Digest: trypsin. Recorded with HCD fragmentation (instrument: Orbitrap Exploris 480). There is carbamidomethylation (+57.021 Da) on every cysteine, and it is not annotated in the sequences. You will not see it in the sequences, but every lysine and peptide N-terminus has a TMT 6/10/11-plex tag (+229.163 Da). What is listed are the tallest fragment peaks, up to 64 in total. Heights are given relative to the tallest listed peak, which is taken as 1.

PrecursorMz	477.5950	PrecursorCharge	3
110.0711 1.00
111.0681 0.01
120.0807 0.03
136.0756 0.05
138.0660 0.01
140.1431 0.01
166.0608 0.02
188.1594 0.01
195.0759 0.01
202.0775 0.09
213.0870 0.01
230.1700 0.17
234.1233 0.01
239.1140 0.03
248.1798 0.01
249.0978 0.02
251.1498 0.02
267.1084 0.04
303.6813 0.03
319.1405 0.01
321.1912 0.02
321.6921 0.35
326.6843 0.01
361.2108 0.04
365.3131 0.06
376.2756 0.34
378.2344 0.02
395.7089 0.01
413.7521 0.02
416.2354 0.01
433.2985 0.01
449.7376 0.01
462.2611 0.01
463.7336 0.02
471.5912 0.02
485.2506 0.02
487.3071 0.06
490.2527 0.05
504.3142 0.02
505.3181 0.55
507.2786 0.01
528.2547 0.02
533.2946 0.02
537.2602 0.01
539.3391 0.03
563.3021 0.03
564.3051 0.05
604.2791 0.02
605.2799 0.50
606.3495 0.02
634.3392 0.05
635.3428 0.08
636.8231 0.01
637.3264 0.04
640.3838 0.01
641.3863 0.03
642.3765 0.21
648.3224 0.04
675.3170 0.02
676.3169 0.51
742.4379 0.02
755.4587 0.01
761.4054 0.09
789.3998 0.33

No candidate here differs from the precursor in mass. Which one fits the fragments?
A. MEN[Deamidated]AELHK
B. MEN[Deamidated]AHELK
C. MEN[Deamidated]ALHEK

Final answer: C, MEN[Deamidated]ALHEK. The b and y ion matches total 9 for A, 9 for B and 14 for C.

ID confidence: almost certain
Fragment assignments: Imm-H = 110.0711, tag ion = 230.1700, int. HE-CO = 239.1140, int. HE-H2O = 249.0978, int. LH = 251.1498, int. HE = 267.1084, y3(2+) = 321.6921, b1 = 361.2108, y1 = 376.2756, y4(2+) = 378.2344, y5(2+) = 413.7521, a2 = 462.2611, b6(2+) = 463.7336, precursor-H2O(3+) = 471.5912, y2-H2O = 487.3071, b2 = 490.2527, y2 = 505.3181, b7(2+) = 528.2547, b3 = 605.2799, y3 = 642.3765, a4 = 648.3224, b4 = 676.3169, y4 = 755.4587, a5 = 761.4054, b5 = 789.3998